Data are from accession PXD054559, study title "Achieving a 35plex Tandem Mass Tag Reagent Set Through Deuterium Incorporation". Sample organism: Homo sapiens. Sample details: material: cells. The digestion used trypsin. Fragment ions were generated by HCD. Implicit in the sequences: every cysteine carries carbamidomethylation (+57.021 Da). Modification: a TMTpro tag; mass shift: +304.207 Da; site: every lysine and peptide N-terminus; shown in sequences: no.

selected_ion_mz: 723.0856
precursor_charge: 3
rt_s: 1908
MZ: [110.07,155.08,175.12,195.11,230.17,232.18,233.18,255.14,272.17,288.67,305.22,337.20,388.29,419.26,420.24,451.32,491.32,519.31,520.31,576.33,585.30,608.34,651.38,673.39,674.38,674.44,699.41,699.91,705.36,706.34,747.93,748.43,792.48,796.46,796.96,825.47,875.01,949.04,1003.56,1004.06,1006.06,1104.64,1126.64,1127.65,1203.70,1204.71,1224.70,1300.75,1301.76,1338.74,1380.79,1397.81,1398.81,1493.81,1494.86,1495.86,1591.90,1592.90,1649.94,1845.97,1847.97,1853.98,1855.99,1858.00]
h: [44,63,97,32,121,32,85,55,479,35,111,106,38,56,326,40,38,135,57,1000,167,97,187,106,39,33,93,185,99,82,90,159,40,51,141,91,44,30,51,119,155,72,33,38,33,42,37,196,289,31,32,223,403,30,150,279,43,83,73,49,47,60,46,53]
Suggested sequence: DVGPPPPVSKPSEPR (firm, 99%)
Molecular formula: C85[13C]14H161N21[15N]4O28; Precursor mass error: +2.6 ppm; Intensity explained: 57%; Bonds covered: 11 of 14; Organism: Homo sapiens; Order not shown by the fragments: S9-K10, P11-E13
Interpreted peaks:
m/z 175.12: y1+ +R
m/z 272.17: y2+ +P
m/z 585.30: y5+ +PSE
m/z 1104.64: y7+ +SK
m/z 1203.70: y8+ +V
m/z 1300.75: y9+ +P
m/z 1397.81: y10+ +P
m/z 699.41: y10++
m/z 1494.86: y11+ +P
m/z 747.93: y11++
m/z 1591.90: y12+ +P
m/z 796.46: y12++
m/z 420.24: b1+ +D
m/z 519.31: b2+ +V
m/z 576.33: b3+ +G
m/z 673.39: b4+ +P
m/z 255.14: y2-NH3+
m/z 1380.79: y10-NH3+
m/z 875.01: b12-H2O++
m/z 491.32: a2+
m/z 155.08: internal GP
m/z 195.11: internal PP
m/z 305.22: whole tag
m/z 748.43: y11++ 13C
m/z 1204.71: y8+ 13C
m/z 1301.76: y9+ 13C
m/z 1592.90: y12+ 13C